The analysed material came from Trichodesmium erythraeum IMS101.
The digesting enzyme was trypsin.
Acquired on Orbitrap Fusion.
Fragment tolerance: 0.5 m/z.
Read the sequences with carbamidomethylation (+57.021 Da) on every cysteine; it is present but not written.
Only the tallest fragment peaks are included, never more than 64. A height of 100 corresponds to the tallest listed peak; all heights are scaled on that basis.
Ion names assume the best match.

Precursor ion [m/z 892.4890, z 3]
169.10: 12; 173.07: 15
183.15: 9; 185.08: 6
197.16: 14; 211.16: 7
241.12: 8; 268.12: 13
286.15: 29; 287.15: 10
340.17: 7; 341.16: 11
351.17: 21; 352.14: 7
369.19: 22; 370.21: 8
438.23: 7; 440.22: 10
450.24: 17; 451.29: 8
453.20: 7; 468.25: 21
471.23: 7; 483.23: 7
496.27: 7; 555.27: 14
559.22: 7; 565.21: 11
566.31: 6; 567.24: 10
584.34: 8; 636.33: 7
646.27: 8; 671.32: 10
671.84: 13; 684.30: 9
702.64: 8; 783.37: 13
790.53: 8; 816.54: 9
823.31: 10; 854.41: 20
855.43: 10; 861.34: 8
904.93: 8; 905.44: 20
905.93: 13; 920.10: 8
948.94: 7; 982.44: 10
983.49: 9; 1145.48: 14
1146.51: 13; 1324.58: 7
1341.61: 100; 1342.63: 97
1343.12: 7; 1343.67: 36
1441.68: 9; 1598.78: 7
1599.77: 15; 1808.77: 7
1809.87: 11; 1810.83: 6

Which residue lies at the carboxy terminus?
Arginine, R.

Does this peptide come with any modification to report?
Modifications to report: none.

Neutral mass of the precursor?
Mass (neutral) 2674.445 Da, computed as (m/z − 1.00728) × 3.

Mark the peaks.
y3 +HGR = 369.19 | y3 2+ = 185.08 | y4 +V = 468.25 | y5 +S = 555.27 | y6 +E = 684.30 | y7 +V = 783.37 | y8 +A = 854.41 | y9 +Q = 982.44 | y10 +Y = 1145.48 | y12 +PV = 1341.61 | y12 2+ = 671.84 | y15 +GTV = 1598.78 | y17 2+ +PI = 905.44 | b2 +TA = 173.07 | b3 +I = 286.15 | b6 +INA = 584.34 | b7 +S = 671.32 | y3-H2O = 351.17 | y4-H2O = 450.24 | y12-NH3 = 1324.58 | b3-H2O = 268.12 | b5-NH3 = 496.27 | b6-NH3 = 567.24 | y8 M+1 = 855.43 | y12 M+1 = 1342.63

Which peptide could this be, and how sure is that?
TAIINASPVPIGTVPVYQAVESVHGR [secure]

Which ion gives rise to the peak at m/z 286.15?
The ion observed at m/z 286.15 is b3. It represents the first 3 residues (TAI), charge 1+.

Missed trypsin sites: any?
Missed cleavages: none.